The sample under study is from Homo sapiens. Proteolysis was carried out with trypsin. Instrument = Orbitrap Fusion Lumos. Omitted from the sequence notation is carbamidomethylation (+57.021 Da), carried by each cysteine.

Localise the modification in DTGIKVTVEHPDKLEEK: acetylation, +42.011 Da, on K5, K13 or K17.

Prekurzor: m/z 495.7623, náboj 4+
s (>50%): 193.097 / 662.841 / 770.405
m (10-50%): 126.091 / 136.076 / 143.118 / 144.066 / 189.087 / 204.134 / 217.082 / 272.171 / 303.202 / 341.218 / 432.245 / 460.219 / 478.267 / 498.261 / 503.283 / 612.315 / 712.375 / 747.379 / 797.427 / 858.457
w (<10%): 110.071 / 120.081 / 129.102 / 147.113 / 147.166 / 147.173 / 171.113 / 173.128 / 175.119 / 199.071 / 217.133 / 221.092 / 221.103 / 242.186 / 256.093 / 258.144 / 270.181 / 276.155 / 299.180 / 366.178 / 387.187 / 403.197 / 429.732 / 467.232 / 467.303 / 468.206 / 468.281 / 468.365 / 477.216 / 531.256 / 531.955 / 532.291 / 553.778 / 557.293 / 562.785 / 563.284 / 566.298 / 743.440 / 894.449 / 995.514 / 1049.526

Compatible with y11^2 at 662.841, y12^2 at 712.375 and y7 at 858.457: K5. Not compatible: K13. y11^2 at 662.841, y12^2 at 712.375 and y7 at 858.457: consistent with K5, not with K17. The site of modification is K5; the peptide is DTGIK(ac)VTVEHPDKLEEK.

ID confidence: high
Explained peaks:
* 110.071 = imm. H
* 126.091 = imm. K(ac)-17
* 129.102 = y1-18
* 143.118 = imm. K(ac)
* 147.113 = y1
* 189.087 = a2
* 199.071 = b2-18
* 217.082 = b2
* 256.093 = b3-18
* 258.144 = y2-18
* 276.155 = y2
* 341.218 = internal GIK(ac)
* 366.178 = internal VEH
* 387.187 = b4
* 429.732 = y7^2
* 498.261 = y8^2
* 531.955 = y13^3
* 532.291 = y13^3+i
* 553.778 = y9-18^2
* 557.293 = b5
* 562.785 = y9^2
* 563.284 = y9^2+i
* 612.315 = y10^2
* 662.841 = y11^2
* 712.375 = y12^2
* 797.427 = y13^2
* 858.457 = y7
* 995.514 = y8